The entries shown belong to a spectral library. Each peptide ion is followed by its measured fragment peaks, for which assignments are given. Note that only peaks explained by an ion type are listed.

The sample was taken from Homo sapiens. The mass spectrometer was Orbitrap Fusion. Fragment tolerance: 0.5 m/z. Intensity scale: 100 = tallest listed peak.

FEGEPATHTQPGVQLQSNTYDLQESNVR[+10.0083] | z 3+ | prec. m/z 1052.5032
<pre>
1435.6(100) = y12
970.4(98) = y8
855.4(82) = y7
1098.4(75) = b10
1099.5(65) = b10 isotope
742.4(55) = y6
277.1(52) = b2
1133.5(52) = y9
1348.4(50) = y11
971.4(50) = y8 isotope
485.3(45) = y4
1234.5(44) = y10
1351.6(44) = b13
249.0(42) = a2
614.3(41) = y5
1564.6(40) = y13 isotope
1352.6(39) = b13 isotope
856.3(38) = y7 isotope
740.4(36) = b14++
1349.5(34) = y11 isotope
1563.6(33) = y13
185.1(32) = y1
1347.2(28) = y24++
334.1(28) = b3
463.2(27) = b4
1479.6(25) = b14
1029.6(24) = y18++
676.4(22) = b13++
1177.5(19) = b11-H2O
1080.5(19) = b10-H2O
</pre>
Probability: 99%